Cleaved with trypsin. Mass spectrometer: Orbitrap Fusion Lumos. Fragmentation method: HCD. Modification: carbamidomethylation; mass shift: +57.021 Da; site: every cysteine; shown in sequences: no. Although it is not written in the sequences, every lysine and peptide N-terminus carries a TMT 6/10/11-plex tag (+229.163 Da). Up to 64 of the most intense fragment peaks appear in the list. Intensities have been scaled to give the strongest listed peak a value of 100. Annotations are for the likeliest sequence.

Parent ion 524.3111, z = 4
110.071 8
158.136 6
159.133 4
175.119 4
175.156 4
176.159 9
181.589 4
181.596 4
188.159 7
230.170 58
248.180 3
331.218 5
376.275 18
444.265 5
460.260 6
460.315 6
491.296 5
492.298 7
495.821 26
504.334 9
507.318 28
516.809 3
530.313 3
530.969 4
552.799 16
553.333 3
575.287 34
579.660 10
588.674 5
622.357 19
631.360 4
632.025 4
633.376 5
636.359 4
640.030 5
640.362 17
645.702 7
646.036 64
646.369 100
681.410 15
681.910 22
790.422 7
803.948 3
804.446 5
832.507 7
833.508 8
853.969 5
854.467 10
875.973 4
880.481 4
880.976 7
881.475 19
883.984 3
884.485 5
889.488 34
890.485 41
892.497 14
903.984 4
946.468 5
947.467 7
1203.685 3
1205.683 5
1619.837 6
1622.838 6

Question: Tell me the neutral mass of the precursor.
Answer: The calculation (m/z − 1.00728) × 4 returns 2093.215 Da.

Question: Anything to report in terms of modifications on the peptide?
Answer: Affirmative: deamidation on N3.

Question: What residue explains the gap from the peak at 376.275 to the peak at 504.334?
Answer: The interval measures 128.059 and matches glutamine (Q), residue mass 128.059.

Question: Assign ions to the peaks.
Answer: 376.275 [y1+], 504.334 [y2+], 633.376 [y3+], 495.821 [y4++], 553.333 [y5++], 507.318 [y7+++], 588.674 [y9+++], 331.218 [b1+], 460.260 [b2+], 575.287 [b3+], 552.799 [b6++], 530.969 [b8+++], 530.313 [internal N[Deamidated]GK], 230.170 [whole tag]

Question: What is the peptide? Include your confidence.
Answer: TEN[Deamidated]GKDKEQK
Certainty: 99%
Close rivals: none

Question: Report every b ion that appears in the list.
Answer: b1, b2, b3, b6 and b8.

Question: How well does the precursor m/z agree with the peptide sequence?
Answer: The calculated value is m/z 524.3108, and the resulting error is +0.6 ppm.